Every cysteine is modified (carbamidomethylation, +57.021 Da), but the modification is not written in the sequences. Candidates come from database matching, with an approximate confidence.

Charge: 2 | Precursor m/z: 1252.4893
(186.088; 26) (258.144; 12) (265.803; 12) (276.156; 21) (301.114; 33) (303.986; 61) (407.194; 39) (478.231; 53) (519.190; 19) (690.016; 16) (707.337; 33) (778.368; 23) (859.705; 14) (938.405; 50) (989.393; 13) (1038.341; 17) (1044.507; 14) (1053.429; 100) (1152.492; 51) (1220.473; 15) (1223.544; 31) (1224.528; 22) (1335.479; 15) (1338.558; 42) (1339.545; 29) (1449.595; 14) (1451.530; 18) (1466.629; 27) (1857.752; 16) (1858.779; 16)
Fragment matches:
276.156 → y2
407.194 → y3
478.231 → y4
707.337 → y6
778.368 → y7
938.405 → y8
1053.429 → y9
1152.492 → y10
1223.544 → y11
1338.558 → y12
1466.629 → y13
186.088 → b2
301.114 → b3
1038.341 → b9
1451.530 → b13
258.144 → y2-H2O
1449.595 → y13-NH3
Top hit: NADM[+15.9949]SEDMQQDAVDCATQAMEK 0.50; else NADMSEDM[+15.9949]QQDAVDCATQAMEK 0.45
The peaks do not settle the modification site.
From protein: Dynein light chain 2, cytoplasmic (DYNLL2, Q3MHR3); Location: 10-31; Organism: Bos taurus; Neutral mass: 2502.964 Da

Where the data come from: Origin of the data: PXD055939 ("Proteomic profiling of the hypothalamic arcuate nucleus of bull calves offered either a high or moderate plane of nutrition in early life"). The analysed material came from Bos taurus. Recorded for this sample: material: hypothalamic arcuate nucleus. Proteolytic enzyme: trypsin. Fragmentation by HCD; spectra measured on Q Exactive HF.